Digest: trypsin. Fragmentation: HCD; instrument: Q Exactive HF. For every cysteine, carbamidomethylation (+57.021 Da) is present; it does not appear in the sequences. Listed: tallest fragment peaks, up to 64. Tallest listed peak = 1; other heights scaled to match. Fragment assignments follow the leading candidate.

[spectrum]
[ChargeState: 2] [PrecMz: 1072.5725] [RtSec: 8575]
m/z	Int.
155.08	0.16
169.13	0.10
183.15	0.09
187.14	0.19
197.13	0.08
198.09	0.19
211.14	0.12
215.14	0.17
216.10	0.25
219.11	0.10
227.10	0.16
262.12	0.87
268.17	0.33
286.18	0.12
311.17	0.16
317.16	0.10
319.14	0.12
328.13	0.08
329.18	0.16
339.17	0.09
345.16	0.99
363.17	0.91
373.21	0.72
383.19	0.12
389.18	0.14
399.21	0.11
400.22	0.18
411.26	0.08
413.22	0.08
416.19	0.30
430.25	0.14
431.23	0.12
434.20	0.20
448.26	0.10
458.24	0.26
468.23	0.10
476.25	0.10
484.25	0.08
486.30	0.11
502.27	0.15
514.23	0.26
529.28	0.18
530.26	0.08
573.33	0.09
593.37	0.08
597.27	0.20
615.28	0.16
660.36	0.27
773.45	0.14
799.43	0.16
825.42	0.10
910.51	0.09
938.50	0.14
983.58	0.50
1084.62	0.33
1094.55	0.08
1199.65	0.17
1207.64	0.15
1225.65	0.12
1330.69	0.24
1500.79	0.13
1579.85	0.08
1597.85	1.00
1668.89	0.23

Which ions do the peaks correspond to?
y3 = 373.21, y5 = 573.33, y6 = 660.36, y7 = 773.45, y9 = 983.58, y10 = 1084.62, y11 = 1199.65, y12 = 1330.69, y14 = 1500.79, y15 = 1597.85, y15(2+) = 799.43, y16 = 1668.89, b2 = 262.12, b3 = 363.17, b4 = 476.25, y15-18 = 1579.85, b3-18 = 345.16, b4-18 = 458.24, b5-18 = 529.28, b5-17 = 530.26, a4 = 448.26, internal-PG = 155.08, internal-PL-28 = 183.15, internal-TI-28 = 187.14, internal-TI-18 = 197.13, internal-NT-18 = 198.09, internal-PL = 211.14, internal-TI = 215.14, internal-NT = 216.10, internal-PE = 227.10, internal-PGL = 268.17, internal-TIA = 286.18, internal-NTI-18 = 311.17, internal-NTI = 329.18, internal-PGLM = 399.21, internal-NTIA = 400.22, internal-PLLS = 411.26, internal-PGLMD = 514.23, internal-PGLMDT = 615.28

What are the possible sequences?
  FNTIAPGLMDTPLLSSLPEK, confident, 99%

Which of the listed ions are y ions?
y3, y5, y6, y7, y9, y10, y11, y12, y14, y15 and y16.

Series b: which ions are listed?
b2, b3 and b4.

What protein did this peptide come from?
3-hydroxyacyl-CoA dehydrogenase type-2 (ard-1, Q19102, Caenorhabditis elegans), residues 190 to 209.